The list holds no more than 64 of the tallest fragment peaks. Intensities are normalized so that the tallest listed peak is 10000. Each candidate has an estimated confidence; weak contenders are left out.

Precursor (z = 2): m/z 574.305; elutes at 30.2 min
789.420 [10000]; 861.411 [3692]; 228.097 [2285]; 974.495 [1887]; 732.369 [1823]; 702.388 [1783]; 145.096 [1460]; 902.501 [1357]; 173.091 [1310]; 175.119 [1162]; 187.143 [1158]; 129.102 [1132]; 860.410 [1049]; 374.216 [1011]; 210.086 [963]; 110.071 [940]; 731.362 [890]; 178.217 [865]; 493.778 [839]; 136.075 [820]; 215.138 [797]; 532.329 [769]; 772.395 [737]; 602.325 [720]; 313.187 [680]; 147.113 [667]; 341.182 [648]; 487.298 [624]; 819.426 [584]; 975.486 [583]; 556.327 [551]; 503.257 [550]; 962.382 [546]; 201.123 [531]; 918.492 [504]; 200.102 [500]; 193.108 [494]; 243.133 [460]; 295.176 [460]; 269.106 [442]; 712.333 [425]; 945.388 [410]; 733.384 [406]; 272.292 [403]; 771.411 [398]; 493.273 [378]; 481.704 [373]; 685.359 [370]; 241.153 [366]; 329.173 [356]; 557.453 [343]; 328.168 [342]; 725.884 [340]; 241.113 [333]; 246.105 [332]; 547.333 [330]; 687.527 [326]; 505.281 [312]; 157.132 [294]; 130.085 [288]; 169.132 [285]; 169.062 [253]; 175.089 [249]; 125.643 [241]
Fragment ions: y1+ +R (175.119), y3+ +AQ (374.216), y4+ +L (487.298), y6+ +QS (702.388), y7+ +S (789.420), y8+ +I (902.501), b3+ +GST (246.105), y6-NH3+ (685.359), y7-H2O+ (771.411), y7-NH3+ (772.395), y9-H2O++ (493.273), b3-H2O+ (228.097), b4-H2O+ (341.182), LAQ internal (313.187)
Possible identities:
- GSTISQSLAQR | 99%
Mods: none; Formula: C46H82N16O18; Explained intensity: 39%; Cleavages seen: 6 of 10; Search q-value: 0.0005; Precursor neutral mass: 1146.595 Da; Stretches of unproven order: G1-T3, Q6-S7, A9-Q10
Probably mixed in: TAIEEVQAER, 2+, precursor 573.29. Ions: b2+ (173.091), y4+ (503.257), y5+ (602.325), y6+ (731.362), y7+ (860.410)

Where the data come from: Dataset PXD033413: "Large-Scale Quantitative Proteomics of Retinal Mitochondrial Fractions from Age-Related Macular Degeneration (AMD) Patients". The analysed material came from Homo sapiens. The digesting enzyme was trypsin. MS/MS acquired on Orbitrap Fusion Lumos.